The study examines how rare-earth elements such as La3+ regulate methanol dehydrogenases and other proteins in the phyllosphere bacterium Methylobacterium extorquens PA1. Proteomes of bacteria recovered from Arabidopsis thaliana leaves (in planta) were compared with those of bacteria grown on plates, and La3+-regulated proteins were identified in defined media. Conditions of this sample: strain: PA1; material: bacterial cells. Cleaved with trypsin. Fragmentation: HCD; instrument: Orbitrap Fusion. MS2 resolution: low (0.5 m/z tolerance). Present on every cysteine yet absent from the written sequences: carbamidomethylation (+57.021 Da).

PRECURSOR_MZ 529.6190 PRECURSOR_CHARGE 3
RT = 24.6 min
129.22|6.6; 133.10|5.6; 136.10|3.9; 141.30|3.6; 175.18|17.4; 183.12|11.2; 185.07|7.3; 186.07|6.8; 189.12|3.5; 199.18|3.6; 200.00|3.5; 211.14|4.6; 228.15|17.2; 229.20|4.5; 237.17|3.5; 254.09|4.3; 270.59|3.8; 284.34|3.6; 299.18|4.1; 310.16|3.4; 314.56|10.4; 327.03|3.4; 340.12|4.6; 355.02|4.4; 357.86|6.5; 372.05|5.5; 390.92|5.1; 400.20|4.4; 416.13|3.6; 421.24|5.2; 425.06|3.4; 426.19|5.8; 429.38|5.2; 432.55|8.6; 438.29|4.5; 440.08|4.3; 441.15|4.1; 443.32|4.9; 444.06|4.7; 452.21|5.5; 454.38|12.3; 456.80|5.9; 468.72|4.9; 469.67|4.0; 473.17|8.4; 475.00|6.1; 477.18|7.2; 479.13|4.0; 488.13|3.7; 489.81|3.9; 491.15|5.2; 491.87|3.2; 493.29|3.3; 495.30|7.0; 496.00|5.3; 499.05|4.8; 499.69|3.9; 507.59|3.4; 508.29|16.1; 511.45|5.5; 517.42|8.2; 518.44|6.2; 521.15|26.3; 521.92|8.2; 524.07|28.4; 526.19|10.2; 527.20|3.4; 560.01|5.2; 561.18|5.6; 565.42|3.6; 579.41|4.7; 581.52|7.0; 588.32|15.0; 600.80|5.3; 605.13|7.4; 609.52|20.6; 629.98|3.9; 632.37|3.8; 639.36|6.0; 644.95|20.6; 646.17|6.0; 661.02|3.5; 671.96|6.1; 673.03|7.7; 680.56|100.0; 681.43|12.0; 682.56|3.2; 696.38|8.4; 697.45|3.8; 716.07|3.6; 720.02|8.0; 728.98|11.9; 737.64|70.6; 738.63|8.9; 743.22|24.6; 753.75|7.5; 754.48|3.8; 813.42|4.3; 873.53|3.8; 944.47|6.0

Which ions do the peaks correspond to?
175.18 [y1 +R] | 526.19 [y4 +TYS] | 639.36 [y5 +L] | 696.38 [y6 +G] | 609.52 [y10²⁺] | 644.95 [y11²⁺ +A] | 680.56 [y12²⁺ +A] | 737.64 [y13²⁺ +N] | 228.15 [b2 +LN] | 299.18 [b3 +A] | 754.48 [b7] | 508.29 [y4-H2O] | 136.10 [imm Y] | 527.20 [y4 M+1] | 697.45 [y6 M+1]

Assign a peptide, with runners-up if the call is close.
#1 LNAAVREHGLTYSR - almost certain